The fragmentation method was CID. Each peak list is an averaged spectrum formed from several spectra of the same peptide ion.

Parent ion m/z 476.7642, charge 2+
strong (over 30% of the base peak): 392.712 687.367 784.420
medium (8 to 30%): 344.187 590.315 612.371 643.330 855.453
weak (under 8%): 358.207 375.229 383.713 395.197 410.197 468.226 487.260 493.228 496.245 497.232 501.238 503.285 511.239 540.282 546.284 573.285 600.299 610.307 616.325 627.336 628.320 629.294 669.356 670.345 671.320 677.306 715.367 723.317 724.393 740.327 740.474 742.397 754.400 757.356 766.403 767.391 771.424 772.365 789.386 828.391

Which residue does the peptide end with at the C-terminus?
Arginine [R].

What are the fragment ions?
375.23 (y3) | 503.29 (y4) | 590.32 (y5) | 687.37 (y6) | 344.19 (y6++) | 784.42 (y7) | 392.71 (y7++) | 855.45 (y8) | 573.29 (y5-NH3) | 669.36 (y6-H2O) | 670.35 (y6-NH3) | 766.40 (y7-H2O) | 767.39 (y7-NH3) | 410.20 (int. PPSQ) | 511.24 (int. PPSQT) | 610.31 (int. PPSQTV)

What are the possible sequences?
PAPPSQTVR
Match confidence: 99%
Not ruled out: none

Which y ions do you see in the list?
y3, y4, y5, y6, y7 and y8.

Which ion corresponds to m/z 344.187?
m/z 344.187, ion y6++, the last 6 residues (PSQTVR), charge 2+.